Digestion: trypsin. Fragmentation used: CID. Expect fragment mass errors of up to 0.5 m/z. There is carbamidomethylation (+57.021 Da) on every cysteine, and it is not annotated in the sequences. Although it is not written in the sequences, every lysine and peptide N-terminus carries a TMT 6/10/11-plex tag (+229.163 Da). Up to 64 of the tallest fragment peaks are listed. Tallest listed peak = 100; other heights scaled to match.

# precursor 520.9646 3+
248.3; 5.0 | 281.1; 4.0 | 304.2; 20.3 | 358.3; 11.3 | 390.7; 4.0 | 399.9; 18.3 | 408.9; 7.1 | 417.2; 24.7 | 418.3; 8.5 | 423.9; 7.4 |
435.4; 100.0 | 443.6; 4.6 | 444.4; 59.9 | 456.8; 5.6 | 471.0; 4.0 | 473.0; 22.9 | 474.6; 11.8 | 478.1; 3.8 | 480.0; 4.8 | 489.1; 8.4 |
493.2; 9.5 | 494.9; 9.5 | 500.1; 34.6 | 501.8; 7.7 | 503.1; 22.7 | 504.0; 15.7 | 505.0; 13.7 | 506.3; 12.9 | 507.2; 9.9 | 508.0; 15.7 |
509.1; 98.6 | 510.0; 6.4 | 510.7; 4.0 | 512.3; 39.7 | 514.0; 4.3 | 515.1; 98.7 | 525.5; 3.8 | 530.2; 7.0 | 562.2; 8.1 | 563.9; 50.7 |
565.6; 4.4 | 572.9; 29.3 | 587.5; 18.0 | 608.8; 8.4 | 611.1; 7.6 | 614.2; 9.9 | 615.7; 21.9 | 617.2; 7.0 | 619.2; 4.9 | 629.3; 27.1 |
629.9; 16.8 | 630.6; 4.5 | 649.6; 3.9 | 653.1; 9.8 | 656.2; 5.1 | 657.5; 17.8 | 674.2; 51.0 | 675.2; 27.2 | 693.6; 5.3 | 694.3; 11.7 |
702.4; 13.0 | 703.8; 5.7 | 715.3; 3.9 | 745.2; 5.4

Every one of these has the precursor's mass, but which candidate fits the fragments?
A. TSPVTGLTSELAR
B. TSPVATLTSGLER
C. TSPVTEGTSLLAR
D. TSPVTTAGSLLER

Candidate D. Looking at matched b and y ions, we get 7 for A, 8 for B, 7 for C and 12 for D.

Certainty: 99%
Peak identities: 304.2 -> y2, 417.2 -> y3, 418.3 -> y3 13C, 435.4 -> b7-H2O^2, 444.4 -> b7^2, 473.0 -> b8^2, 474.6 -> y9^2, 530.2 -> y4, 614.2 -> b4, 615.7 -> y12^2, 617.2 -> y5, 629.3 -> b11^2, 674.2 -> y6, 675.2 -> y6 13C, 715.3 -> b5, 745.2 -> y7